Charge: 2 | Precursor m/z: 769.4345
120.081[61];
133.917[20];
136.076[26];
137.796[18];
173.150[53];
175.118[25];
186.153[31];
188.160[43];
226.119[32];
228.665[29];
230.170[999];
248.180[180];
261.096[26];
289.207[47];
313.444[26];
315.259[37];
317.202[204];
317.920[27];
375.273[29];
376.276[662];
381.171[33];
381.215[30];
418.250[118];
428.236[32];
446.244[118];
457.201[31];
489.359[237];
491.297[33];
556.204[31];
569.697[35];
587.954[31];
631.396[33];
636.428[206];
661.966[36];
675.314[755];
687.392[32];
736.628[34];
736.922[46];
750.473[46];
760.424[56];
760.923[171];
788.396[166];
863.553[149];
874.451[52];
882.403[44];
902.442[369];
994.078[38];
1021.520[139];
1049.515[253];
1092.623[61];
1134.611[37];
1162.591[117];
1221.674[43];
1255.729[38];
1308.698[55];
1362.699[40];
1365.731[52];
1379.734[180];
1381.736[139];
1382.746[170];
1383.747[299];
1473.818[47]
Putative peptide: (+229.16)-SENDLNFIK(+229.16)
Probability correct: 99%
PTMs: a TMT 6/10/11-plex tag on the N-terminus and a TMT 6/10/11-plex tag on K9 | Molecular formula: C63[13C]8H114N14[15N]2O21 | Intensity explained: 71% | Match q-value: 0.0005 | Protein: Elongation factor 2 (EEF2, P13639) | Organism: Homo sapiens | Observed mass: 1536.854 Da | Termini: one end was not made by the enzyme | Stretches of unproven order: N3-D4
Fragment matches:
m/z 376.276: y1+
m/z 489.359: y2+
m/z 636.428: y3+
m/z 750.473: y4+
m/z 863.553: y5+
m/z 1092.623: y7+
m/z 1221.674: y8+
m/z 317.202: b1+
m/z 446.244: b2+
m/z 675.314: b4+
m/z 788.396: b5+
m/z 902.442: b6+
m/z 1049.515: b7+
m/z 1162.591: b8+
m/z 428.236: b2-H2O+
m/z 289.207: a1+
m/z 418.250: a2+
m/z 874.451: a6+
m/z 1021.520: a7+
m/z 760.424: parent-H2O++
m/z 760.923: parent-NH3++
m/z 457.201: NDLN internal
m/z 120.081: immonium F
m/z 230.170: cleaved tag

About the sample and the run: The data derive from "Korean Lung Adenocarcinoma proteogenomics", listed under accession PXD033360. Organism of origin: Homo sapiens. The sample: material: lung tissue; clinical group: never-smoker lung adenocarcinoma without EGFR or ALK alteration; extract: tryptic peptides, high-pH reversed-phase fraction, global proteome; fraction: 13. Protease for the digest: trypsin. Peptides were fragmented with HCD and the spectra were recorded on Q Exactive.